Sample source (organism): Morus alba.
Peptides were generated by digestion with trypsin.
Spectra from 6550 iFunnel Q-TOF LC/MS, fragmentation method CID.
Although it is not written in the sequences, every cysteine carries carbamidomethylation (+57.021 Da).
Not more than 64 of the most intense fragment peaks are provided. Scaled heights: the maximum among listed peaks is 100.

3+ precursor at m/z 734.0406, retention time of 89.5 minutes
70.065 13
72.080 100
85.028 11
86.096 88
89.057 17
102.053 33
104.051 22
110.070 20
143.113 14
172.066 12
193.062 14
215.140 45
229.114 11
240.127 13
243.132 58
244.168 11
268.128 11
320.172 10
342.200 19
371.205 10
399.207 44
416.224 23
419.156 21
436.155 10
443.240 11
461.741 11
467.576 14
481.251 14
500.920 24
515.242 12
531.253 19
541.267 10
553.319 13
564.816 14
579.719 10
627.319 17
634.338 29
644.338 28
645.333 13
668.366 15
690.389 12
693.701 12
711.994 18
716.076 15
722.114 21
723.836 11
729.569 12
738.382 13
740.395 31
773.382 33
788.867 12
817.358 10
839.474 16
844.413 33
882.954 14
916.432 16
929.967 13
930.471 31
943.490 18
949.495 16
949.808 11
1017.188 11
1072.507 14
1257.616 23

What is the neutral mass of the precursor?
(m/z − 1.00728) × 3 = 2199.100 Da.

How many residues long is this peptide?
Number of residues: 21.

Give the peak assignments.
  72.080 immonium V
  86.096 immonium L/I
  243.132 b2
  215.140 a2
  399.207 internal-PGMI
  102.053 a1
  844.413 y8
  773.382 y7
  740.395 b7
  644.338 y6
  1257.616 b12
  416.224 y4
  104.051 immonium M
  419.156 internal-TGME
  342.200 b3
  531.253 y5
  943.490 y9
  627.319 b6
  839.474 b8
  1072.507 y10
  929.967 y18++
  70.065 immonium P

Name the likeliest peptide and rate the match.
1. EIVPGMIVTGMEVAEIDGSPR (prob. 0.98)

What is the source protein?
Thiamine thiazole synthase, chloroplastic (THI1, W9S2E9, Morus notabilis), residues 278 to 298.

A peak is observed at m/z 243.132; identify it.
The identity of the m/z 243.132 peak is b2: the first 2 residues (EI), charge 1+.

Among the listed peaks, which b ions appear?
b2, b3, b6, b7, b8 and b12.

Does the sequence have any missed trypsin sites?
No.